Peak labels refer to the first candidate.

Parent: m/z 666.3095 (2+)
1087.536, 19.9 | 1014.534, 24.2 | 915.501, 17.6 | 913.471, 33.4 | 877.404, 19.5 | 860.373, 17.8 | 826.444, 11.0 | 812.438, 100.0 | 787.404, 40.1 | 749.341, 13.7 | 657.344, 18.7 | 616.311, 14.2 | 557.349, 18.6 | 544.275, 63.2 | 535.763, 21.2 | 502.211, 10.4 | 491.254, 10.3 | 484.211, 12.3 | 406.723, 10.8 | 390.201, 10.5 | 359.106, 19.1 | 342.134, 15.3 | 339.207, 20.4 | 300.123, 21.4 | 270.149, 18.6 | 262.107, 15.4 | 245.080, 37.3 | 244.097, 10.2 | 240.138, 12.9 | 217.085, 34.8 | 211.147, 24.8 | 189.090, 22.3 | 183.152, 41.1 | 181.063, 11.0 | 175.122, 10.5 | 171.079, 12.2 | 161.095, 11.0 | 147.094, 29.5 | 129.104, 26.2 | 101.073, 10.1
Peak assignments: y2 (262.107), y3 (390.201), y4 (491.254), y6 (749.341), y7 (877.404), y9 (1087.536), y9++ (544.275), b2 (245.080), b3 (342.134), b9++ (535.763), y2-H2O (244.097), y7-NH3 (860.373), a2 (217.085), int(PIQ) (339.207), immonium Q (101.073)
Best candidate: DEPIQEETKQD (0.99)
PTMs: none
Bonds covered: 7 of 10
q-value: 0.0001

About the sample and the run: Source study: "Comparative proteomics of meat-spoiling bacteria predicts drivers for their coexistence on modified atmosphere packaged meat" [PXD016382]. Digestion protease: trypsin. For these measurements the instrument was Q Exactive HF-X and fragmentation was done by HCD.